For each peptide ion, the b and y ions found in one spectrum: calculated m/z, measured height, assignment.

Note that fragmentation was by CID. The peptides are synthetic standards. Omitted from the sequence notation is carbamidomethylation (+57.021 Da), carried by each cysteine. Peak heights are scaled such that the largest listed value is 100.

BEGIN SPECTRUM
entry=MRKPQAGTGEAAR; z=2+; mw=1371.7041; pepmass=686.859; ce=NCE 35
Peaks
- m/z = 246.156, ab = 5, annotation = y2
- m/z = 288.149, ab = 13, annotation = b2
- m/z = 317.193, ab = 34, annotation = y3
- m/z = 416.244, ab = 33, annotation = b3
- m/z = 430.715, ab = 5, annotation = y9^2+
- m/z = 446.236, ab = 1, annotation = y4
- m/z = 464.245, ab = 4, annotation = b9^2+
- m/z = 543.289, ab = 8, annotation = y11^2+
- m/z = 564.285, ab = 3, annotation = b11^2+
- m/z = 599.803, ab = 2, annotation = b12^2+
- m/z = 604.305, ab = 24, annotation = y6
- m/z = 621.339, ab = 7, annotation = y12^2+
- m/z = 641.355, ab = 17, annotation = b5
- m/z = 661.326, ab = 9, annotation = y7
- m/z = 712.392, ab = 11, annotation = b6
- m/z = 732.363, ab = 12, annotation = y8
- m/z = 769.414, ab = 9, annotation = b7
- m/z = 870.461, ab = 4, annotation = b8
- m/z = 927.483, ab = 5, annotation = b9
- m/z = 957.475, ab = 100, annotation = y10
- m/z = 1056.526, ab = 42, annotation = b10
- m/z = 1085.570, ab = 58, annotation = y11
- m/z = 1127.563, ab = 14, annotation = b11
- m/z = 1198.600, ab = 46, annotation = b12
END SPECTRUM

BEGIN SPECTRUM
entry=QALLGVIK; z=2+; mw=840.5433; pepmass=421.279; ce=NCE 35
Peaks
- m/z = 147.113, ab = 17, annotation = y1
- m/z = 200.103, ab = 7, annotation = b2
- m/z = 260.197, ab = 61, annotation = y2
- m/z = 265.189, ab = 1, annotation = y5^2+
- m/z = 313.187, ab = 5, annotation = b3
- m/z = 321.731, ab = 20, annotation = y6^2+
- m/z = 357.250, ab = 1, annotation = y7^2+
- m/z = 359.265, ab = 11, annotation = y3
- m/z = 416.287, ab = 100, annotation = y4
- m/z = 426.271, ab = 1, annotation = b4
- m/z = 483.293, ab = 1, annotation = b5
- m/z = 529.371, ab = 38, annotation = y5
- m/z = 582.361, ab = 2, annotation = b6
- m/z = 642.455, ab = 24, annotation = y6
- m/z = 695.445, ab = 1, annotation = b7
- m/z = 713.492, ab = 2, annotation = y7
END SPECTRUM

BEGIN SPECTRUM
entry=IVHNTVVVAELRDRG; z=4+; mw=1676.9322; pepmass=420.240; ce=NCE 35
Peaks
- m/z = 174.087, ab = 1, annotation = y3^2+
- m/z = 206.122, ab = 1, annotation = y5^3+
- m/z = 213.160, ab = 2, annotation = b2
- m/z = 232.140, ab = 1, annotation = y2
- m/z = 249.137, ab = 1, annotation = y6^3+
- m/z = 252.138, ab = 1, annotation = y4^2+
- m/z = 272.816, ab = 1, annotation = y7^3+
- m/z = 283.158, ab = 4, annotation = b5^2+
- m/z = 305.838, ab = 5, annotation = y8^3+
- m/z = 308.680, ab = 7, annotation = y5^2+
- m/z = 332.692, ab = 27, annotation = b6^2+
- m/z = 338.861, ab = 15, annotation = y9^3+
- m/z = 347.167, ab = 2, annotation = y3
- m/z = 350.219, ab = 1, annotation = b3
- m/z = 371.884, ab = 2, annotation = y10^3+
- m/z = 373.201, ab = 6, annotation = y6^2+
- m/z = 382.227, ab = 16, annotation = b7^2+
- m/z = 408.720, ab = 13, annotation = y7^2+
- m/z = 443.581, ab = 1, annotation = y12^3+
- m/z = 458.254, ab = 46, annotation = y8^2+
- m/z = 464.262, ab = 2, annotation = b4
- m/z = 467.279, ab = 1, annotation = b9^2+
- m/z = 489.267, ab = 5, annotation = y13^3+
- m/z = 507.788, ab = 100, annotation = y9^2+
- m/z = 522.290, ab = 5, annotation = y14^3+
- m/z = 531.801, ab = 1, annotation = b10^2+
- m/z = 557.322, ab = 5, annotation = y10^2+
- m/z = 565.309, ab = 7, annotation = b5
- m/z = 588.343, ab = 1, annotation = b11^2+
- m/z = 616.353, ab = 1, annotation = y5
- m/z = 664.378, ab = 7, annotation = b6
- m/z = 666.393, ab = 6, annotation = b12^2+
- m/z = 733.397, ab = 1, annotation = y13^2+
- m/z = 745.395, ab = 1, annotation = y6
- m/z = 763.446, ab = 2, annotation = b7
- m/z = 862.515, ab = 1, annotation = b8
- m/z = 933.552, ab = 1, annotation = b9
END SPECTRUM

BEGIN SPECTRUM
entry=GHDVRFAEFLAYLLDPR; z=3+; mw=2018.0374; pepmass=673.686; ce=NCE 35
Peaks
- m/z = 194.103, ab = 1, annotation = y3^2+
- m/z = 195.088, ab = 1, annotation = b2
- m/z = 205.095, ab = 1, annotation = b4^2+
- m/z = 272.172, ab = 68, annotation = y2
- m/z = 310.115, ab = 1, annotation = b3
- m/z = 387.199, ab = 17, annotation = y3
- m/z = 392.198, ab = 1, annotation = b7^2+
- m/z = 409.183, ab = 1, annotation = b4
- m/z = 424.237, ab = 1, annotation = y7^2+
- m/z = 456.720, ab = 2, annotation = b8^2+
- m/z = 480.779, ab = 1, annotation = y8^2+
- m/z = 500.283, ab = 19, annotation = y4
- m/z = 530.254, ab = 11, annotation = b9^2+
- m/z = 554.313, ab = 1, annotation = y9^2+
- m/z = 586.796, ab = 23, annotation = b10^2+
- m/z = 613.367, ab = 15, annotation = y5
- m/z = 622.315, ab = 39, annotation = b11^2+
- m/z = 654.353, ab = 1, annotation = y11^2+
- m/z = 703.846, ab = 55, annotation = b12^2+
- m/z = 712.353, ab = 1, annotation = b6
- m/z = 727.888, ab = 1, annotation = y12^2+
- m/z = 760.388, ab = 79, annotation = b13^2+
- m/z = 776.430, ab = 22, annotation = y6
- m/z = 783.390, ab = 1, annotation = b7
- m/z = 805.938, ab = 1, annotation = y13^2+
- m/z = 816.930, ab = 88, annotation = b14^2+
- m/z = 847.467, ab = 15, annotation = y7
- m/z = 855.472, ab = 1, annotation = y14^2+
- m/z = 874.444, ab = 100, annotation = b15^2+
- m/z = 912.986, ab = 4, annotation = y15^2+
- m/z = 922.970, ab = 1, annotation = b16^2+
- m/z = 960.551, ab = 2, annotation = y8
- m/z = 981.515, ab = 1, annotation = y16^2+
- m/z = 1059.501, ab = 3, annotation = b9
- m/z = 1107.620, ab = 1, annotation = y9
- m/z = 1172.585, ab = 3, annotation = b10
- m/z = 1236.662, ab = 1, annotation = y10
- m/z = 1243.622, ab = 3, annotation = b11
- m/z = 1307.699, ab = 1, annotation = y11
- m/z = 1406.685, ab = 1, annotation = b12
END SPECTRUM

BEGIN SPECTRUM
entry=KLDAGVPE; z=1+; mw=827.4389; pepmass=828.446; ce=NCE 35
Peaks
- m/z = 242.186, ab = 1, annotation = b2
- m/z = 245.113, ab = 1, annotation = y2
- m/z = 344.182, ab = 1, annotation = y3
- m/z = 357.213, ab = 3, annotation = b3
- m/z = 401.203, ab = 1, annotation = y4
- m/z = 428.250, ab = 3, annotation = b4
- m/z = 472.240, ab = 1, annotation = y5
- m/z = 485.272, ab = 2, annotation = b5
- m/z = 584.340, ab = 100, annotation = b6
- m/z = 587.267, ab = 1, annotation = y6
- m/z = 681.393, ab = 4, annotation = b7
- m/z = 700.351, ab = 1, annotation = y7
END SPECTRUM

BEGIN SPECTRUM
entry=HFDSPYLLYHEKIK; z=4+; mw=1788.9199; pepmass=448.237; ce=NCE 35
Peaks
- m/z = 130.102, ab = 1, annotation = y3^3+
- m/z = 143.071, ab = 1, annotation = b2^2+
- m/z = 147.113, ab = 1, annotation = y1
- m/z = 173.116, ab = 1, annotation = y4^3+
- m/z = 244.100, ab = 2, annotation = b4^2+
- m/z = 259.171, ab = 1, annotation = y4^2+
- m/z = 260.197, ab = 2, annotation = y2
- m/z = 285.135, ab = 5, annotation = b2
- m/z = 292.627, ab = 32, annotation = b5^2+
- m/z = 310.852, ab = 4, annotation = y7^3+
- m/z = 327.700, ab = 2, annotation = y5^2+
- m/z = 348.546, ab = 19, annotation = y8^3+
- m/z = 374.158, ab = 10, annotation = b6^2+
- m/z = 388.292, ab = 3, annotation = y3
- m/z = 400.162, ab = 11, annotation = b3
- m/z = 402.901, ab = 3, annotation = y9^3+
- m/z = 409.232, ab = 26, annotation = y6^2+
- m/z = 425.205, ab = 5, annotation = b10^3+
- m/z = 435.252, ab = 74, annotation = y10^3+
- m/z = 464.262, ab = 3, annotation = y11^3+
- m/z = 465.774, ab = 79, annotation = y7^2+
- m/z = 468.219, ab = 1, annotation = b11^3+
- m/z = 487.194, ab = 40, annotation = b4
- m/z = 487.243, ab = 40, annotation = b8^2+
- m/z = 510.917, ab = 2, annotation = b12^3+
- m/z = 517.334, ab = 4, annotation = y4
- m/z = 522.316, ab = 100, annotation = y8^2+
- m/z = 548.612, ab = 3, annotation = b13^3+
- m/z = 584.246, ab = 14, annotation = b5
- m/z = 603.848, ab = 61, annotation = y9^2+
- m/z = 637.304, ab = 1, annotation = b10^2+
- m/z = 652.374, ab = 19, annotation = y10^2+
- m/z = 654.393, ab = 2, annotation = y5
- m/z = 701.825, ab = 1, annotation = b11^2+
- m/z = 747.310, ab = 22, annotation = b6
- m/z = 753.404, ab = 1, annotation = y12^2+
- m/z = 817.457, ab = 1, annotation = y6
- m/z = 860.394, ab = 3, annotation = b7
- m/z = 930.541, ab = 1, annotation = y7
END SPECTRUM

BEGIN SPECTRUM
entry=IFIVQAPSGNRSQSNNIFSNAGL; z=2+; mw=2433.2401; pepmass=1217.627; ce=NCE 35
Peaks
- m/z = 374.203, ab = 7, annotation = y4
- m/z = 374.244, ab = 7, annotation = b3
- m/z = 461.235, ab = 11, annotation = y5
- m/z = 473.312, ab = 7, annotation = b4
- m/z = 592.333, ab = 2, annotation = b11^2+
- m/z = 601.371, ab = 11, annotation = b5
- m/z = 608.304, ab = 30, annotation = y6
- m/z = 672.408, ab = 34, annotation = b6
- m/z = 704.352, ab = 3, annotation = y13^2+
- m/z = 721.388, ab = 7, annotation = y7
- m/z = 743.394, ab = 6, annotation = b14^2+
- m/z = 761.374, ab = 5, annotation = y14^2+
- m/z = 769.461, ab = 4, annotation = b7
- m/z = 800.416, ab = 5, annotation = b15^2+
- m/z = 833.401, ab = 4, annotation = y16^2+
- m/z = 835.431, ab = 8, annotation = y8
- m/z = 856.493, ab = 7, annotation = b8
- m/z = 857.437, ab = 10, annotation = b16^2+
- m/z = 881.927, ab = 9, annotation = y17^2+
- m/z = 913.979, ab = 25, annotation = b17^2+
- m/z = 917.446, ab = 21, annotation = y18^2+
- m/z = 949.474, ab = 6, annotation = y9
- m/z = 981.475, ab = 28, annotation = y19^2+
- m/z = 1027.557, ab = 10, annotation = b10
- m/z = 1031.009, ab = 56, annotation = y20^2+
- m/z = 1031.029, ab = 56, annotation = b19^2+
- m/z = 1036.506, ab = 16, annotation = y10
- m/z = 1088.051, ab = 43, annotation = b20^2+
- m/z = 1152.080, ab = 26, annotation = b22^2+
- m/z = 1161.085, ab = 6, annotation = y22^2+
- m/z = 1164.564, ab = 22, annotation = y11
- m/z = 1183.658, ab = 28, annotation = b11
- m/z = 1251.596, ab = 12, annotation = y12
- m/z = 1270.690, ab = 13, annotation = b12
- m/z = 1398.749, ab = 37, annotation = b13
- m/z = 1407.698, ab = 11, annotation = y13
- m/z = 1485.781, ab = 14, annotation = b14
- m/z = 1521.740, ab = 6, annotation = y14
- m/z = 1578.762, ab = 14, annotation = y15
- m/z = 1599.824, ab = 17, annotation = b15
- m/z = 1665.794, ab = 4, annotation = y16
- m/z = 1713.867, ab = 11, annotation = b16
- m/z = 1762.847, ab = 100, annotation = y17
- m/z = 1826.951, ab = 52, annotation = b17
- m/z = 1833.884, ab = 41, annotation = y18
- m/z = 1961.942, ab = 6, annotation = y19
- m/z = 1974.019, ab = 15, annotation = b18
END SPECTRUM

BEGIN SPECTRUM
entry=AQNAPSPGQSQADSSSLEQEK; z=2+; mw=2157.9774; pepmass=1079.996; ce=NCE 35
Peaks
- m/z = 314.146, ab = 1, annotation = b3
- m/z = 385.183, ab = 8, annotation = b4
- m/z = 404.214, ab = 2, annotation = y3
- m/z = 482.236, ab = 2, annotation = b5
- m/z = 533.257, ab = 6, annotation = y4
- m/z = 569.268, ab = 7, annotation = b6
- m/z = 611.283, ab = 1, annotation = y11^2+
- m/z = 646.341, ab = 4, annotation = y5
- m/z = 654.799, ab = 1, annotation = y12^2+
- m/z = 666.321, ab = 1, annotation = b7
- m/z = 723.342, ab = 1, annotation = b8
- m/z = 733.373, ab = 10, annotation = y6
- m/z = 747.339, ab = 1, annotation = y14^2+
- m/z = 795.866, ab = 24, annotation = y15^2+
- m/z = 820.405, ab = 8, annotation = y7
- m/z = 839.382, ab = 1, annotation = y16^2+
- m/z = 851.401, ab = 7, annotation = b9
- m/z = 887.908, ab = 100, annotation = y17^2+
- m/z = 907.437, ab = 26, annotation = y8
- m/z = 923.427, ab = 32, annotation = y18^2+
- m/z = 938.433, ab = 2, annotation = b10
- m/z = 980.448, ab = 21, annotation = y19^2+
- m/z = 1022.464, ab = 14, annotation = y9
- m/z = 1044.477, ab = 1, annotation = y20^2+
- m/z = 1066.491, ab = 4, annotation = b11
- m/z = 1093.501, ab = 12, annotation = y10
- m/z = 1137.528, ab = 5, annotation = b12
- m/z = 1221.559, ab = 5, annotation = y11
- m/z = 1252.555, ab = 13, annotation = b13
- m/z = 1308.591, ab = 23, annotation = y12
- m/z = 1339.587, ab = 3, annotation = b14
- m/z = 1426.619, ab = 4, annotation = b15
- m/z = 1436.650, ab = 2, annotation = y13
- m/z = 1493.671, ab = 3, annotation = y14
- m/z = 1513.651, ab = 2, annotation = b16
- m/z = 1590.724, ab = 61, annotation = y15
- m/z = 1626.735, ab = 4, annotation = b17
- m/z = 1677.756, ab = 5, annotation = y16
- m/z = 1755.778, ab = 4, annotation = b18
- m/z = 1774.809, ab = 36, annotation = y17
- m/z = 1845.846, ab = 2, annotation = y18
- m/z = 1883.837, ab = 3, annotation = b19
- m/z = 1959.889, ab = 1, annotation = y19
END SPECTRUM

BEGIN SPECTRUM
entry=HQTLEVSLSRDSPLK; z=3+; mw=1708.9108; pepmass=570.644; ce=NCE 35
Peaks
- m/z = 179.128, ab = 1, annotation = y3^2+
- m/z = 260.197, ab = 3, annotation = y2
- m/z = 266.125, ab = 14, annotation = b2
- m/z = 280.158, ab = 2, annotation = y5^2+
- m/z = 305.153, ab = 3, annotation = b5^2+
- m/z = 357.250, ab = 7, annotation = y3
- m/z = 358.208, ab = 3, annotation = y6^2+
- m/z = 367.172, ab = 6, annotation = b3
- m/z = 398.203, ab = 5, annotation = b7^2+
- m/z = 444.282, ab = 31, annotation = y4
- m/z = 458.267, ab = 6, annotation = y8^2+
- m/z = 480.257, ab = 4, annotation = b4
- m/z = 498.261, ab = 7, annotation = b9^2+
- m/z = 501.783, ab = 9, annotation = y9^2+
- m/z = 551.317, ab = 27, annotation = y10^2+
- m/z = 559.309, ab = 85, annotation = y5
- m/z = 576.312, ab = 2, annotation = b10^2+
- m/z = 609.299, ab = 15, annotation = b5
- m/z = 633.826, ab = 31, annotation = b11^2+
- m/z = 672.380, ab = 12, annotation = y12^2+
- m/z = 677.341, ab = 24, annotation = b12^2+
- m/z = 708.367, ab = 7, annotation = b6
- m/z = 715.410, ab = 3, annotation = y6
- m/z = 722.904, ab = 71, annotation = y13^2+
- m/z = 725.868, ab = 20, annotation = b13^2+
- m/z = 782.410, ab = 64, annotation = b14^2+
- m/z = 786.933, ab = 100, annotation = y14^2+
- m/z = 795.400, ab = 3, annotation = b7
- m/z = 802.442, ab = 7, annotation = y7
- m/z = 908.484, ab = 2, annotation = b8
- m/z = 915.526, ab = 4, annotation = y8
- m/z = 995.516, ab = 2, annotation = b9
- m/z = 1002.558, ab = 8, annotation = y9
- m/z = 1101.626, ab = 1, annotation = y10
- m/z = 1230.669, ab = 1, annotation = y11
- m/z = 1266.644, ab = 1, annotation = b11
- m/z = 1353.676, ab = 1, annotation = b12
END SPECTRUM

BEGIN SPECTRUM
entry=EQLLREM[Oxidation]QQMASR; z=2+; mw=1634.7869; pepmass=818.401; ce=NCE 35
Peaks
- m/z = 258.108, ab = 6, annotation = b2
- m/z = 262.151, ab = 2, annotation = y2
- m/z = 333.188, ab = 3, annotation = y3
- m/z = 371.193, ab = 16, annotation = b3
- m/z = 385.214, ab = 1, annotation = b6^2+
- m/z = 434.194, ab = 1, annotation = y7^2+
- m/z = 464.229, ab = 9, annotation = y4
- m/z = 484.277, ab = 2, annotation = b4
- m/z = 522.761, ab = 2, annotation = b8^2+
- m/z = 576.766, ab = 4, annotation = y9^2+
- m/z = 592.287, ab = 9, annotation = y5
- m/z = 633.308, ab = 9, annotation = y10^2+
- m/z = 640.378, ab = 8, annotation = b5
- m/z = 652.310, ab = 3, annotation = b10^2+
- m/z = 689.850, ab = 13, annotation = y11^2+
- m/z = 720.346, ab = 5, annotation = y6
- m/z = 731.345, ab = 2, annotation = b12^2+
- m/z = 753.879, ab = 100, annotation = y12^2+
- m/z = 769.420, ab = 25, annotation = b6
- m/z = 867.381, ab = 8, annotation = y7
- m/z = 916.456, ab = 4, annotation = b7
- m/z = 996.424, ab = 8, annotation = y8
- m/z = 1044.514, ab = 1, annotation = b8
- m/z = 1172.573, ab = 2, annotation = b9
- m/z = 1265.609, ab = 1, annotation = y10
- m/z = 1303.613, ab = 3, annotation = b10
- m/z = 1374.650, ab = 3, annotation = b11
- m/z = 1461.682, ab = 7, annotation = b12
- m/z = 1506.752, ab = 1, annotation = y12
END SPECTRUM

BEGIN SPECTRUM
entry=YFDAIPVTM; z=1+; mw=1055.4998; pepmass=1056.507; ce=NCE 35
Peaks
- m/z = 311.139, ab = 1, annotation = b2
- m/z = 350.174, ab = 1, annotation = y3
- m/z = 426.166, ab = 6, annotation = b3
- m/z = 447.227, ab = 100, annotation = y4
- m/z = 497.203, ab = 7, annotation = b4
- m/z = 560.311, ab = 2, annotation = y5
- m/z = 610.287, ab = 27, annotation = b5
- m/z = 631.348, ab = 1, annotation = y6
- m/z = 707.340, ab = 2, annotation = b6
- m/z = 746.375, ab = 1, annotation = y7
- m/z = 806.408, ab = 14, annotation = b7
- m/z = 893.444, ab = 1, annotation = y8
- m/z = 907.456, ab = 20, annotation = b8
END SPECTRUM

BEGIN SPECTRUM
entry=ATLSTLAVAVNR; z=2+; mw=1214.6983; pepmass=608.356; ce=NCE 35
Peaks
- m/z = 173.092, ab = 1, annotation = b2
- m/z = 175.119, ab = 1, annotation = y1
- m/z = 286.176, ab = 3, annotation = b3
- m/z = 289.162, ab = 15, annotation = y2
- m/z = 315.190, ab = 1, annotation = y6^2+
- m/z = 373.208, ab = 13, annotation = b4
- m/z = 388.230, ab = 25, annotation = y3
- m/z = 422.256, ab = 2, annotation = y8^2+
- m/z = 459.267, ab = 66, annotation = y4
- m/z = 465.772, ab = 1, annotation = y9^2+
- m/z = 474.256, ab = 13, annotation = b5
- m/z = 522.314, ab = 35, annotation = y10^2+
- m/z = 558.336, ab = 59, annotation = y5
- m/z = 572.838, ab = 6, annotation = y11^2+
- m/z = 587.340, ab = 25, annotation = b6
- m/z = 629.373, ab = 100, annotation = y6
- m/z = 658.377, ab = 14, annotation = b7
- m/z = 742.457, ab = 89, annotation = y7
- m/z = 757.445, ab = 20, annotation = b8
- m/z = 828.483, ab = 12, annotation = b9
- m/z = 843.505, ab = 50, annotation = y8
- m/z = 927.551, ab = 12, annotation = b10
- m/z = 930.537, ab = 42, annotation = y9
- m/z = 1041.594, ab = 4, annotation = b11
- m/z = 1043.621, ab = 7, annotation = y10
- m/z = 1144.668, ab = 1, annotation = y11
END SPECTRUM

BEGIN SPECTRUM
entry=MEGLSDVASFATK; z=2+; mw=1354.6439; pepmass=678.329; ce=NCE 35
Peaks
- m/z = 248.160, ab = 3, annotation = y2
- m/z = 261.090, ab = 20, annotation = b2
- m/z = 318.112, ab = 25, annotation = b3
- m/z = 319.198, ab = 8, annotation = y3
- m/z = 362.205, ab = 1, annotation = y7^2+
- m/z = 431.196, ab = 15, annotation = b4
- m/z = 463.235, ab = 1, annotation = y9^2+
- m/z = 466.266, ab = 10, annotation = y4
- m/z = 518.228, ab = 6, annotation = b5
- m/z = 548.288, ab = 3, annotation = y11^2+
- m/z = 553.298, ab = 24, annotation = y5
- m/z = 612.809, ab = 4, annotation = y12^2+
- m/z = 624.335, ab = 39, annotation = y6
- m/z = 633.255, ab = 8, annotation = b6
- m/z = 723.404, ab = 16, annotation = y7
- m/z = 732.323, ab = 11, annotation = b7
- m/z = 803.360, ab = 9, annotation = b8
- m/z = 838.430, ab = 29, annotation = y8
- m/z = 890.392, ab = 3, annotation = b9
- m/z = 925.463, ab = 100, annotation = y9
- m/z = 1037.461, ab = 3, annotation = b10
- m/z = 1038.547, ab = 8, annotation = y10
- m/z = 1095.568, ab = 61, annotation = y11
- m/z = 1108.498, ab = 3, annotation = b11
- m/z = 1209.546, ab = 2, annotation = b12
- m/z = 1224.611, ab = 5, annotation = y12
END SPECTRUM

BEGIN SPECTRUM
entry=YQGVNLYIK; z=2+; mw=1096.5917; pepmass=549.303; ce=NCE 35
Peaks
- m/z = 260.197, ab = 2, annotation = y2
- m/z = 268.676, ab = 1, annotation = y4^2+
- m/z = 292.129, ab = 37, annotation = b2
- m/z = 349.151, ab = 3, annotation = b3
- m/z = 375.231, ab = 1, annotation = y6^2+
- m/z = 423.260, ab = 4, annotation = y3
- m/z = 448.219, ab = 3, annotation = b4
- m/z = 467.771, ab = 5, annotation = y8^2+
- m/z = 536.344, ab = 2, annotation = y4
- m/z = 562.262, ab = 1, annotation = b5
- m/z = 650.387, ab = 11, annotation = y5
- m/z = 675.346, ab = 1, annotation = b6
- m/z = 749.456, ab = 4, annotation = y6
- m/z = 806.477, ab = 100, annotation = y7
- m/z = 838.409, ab = 2, annotation = b7
- m/z = 934.536, ab = 4, annotation = y8
- m/z = 951.493, ab = 3, annotation = b8
END SPECTRUM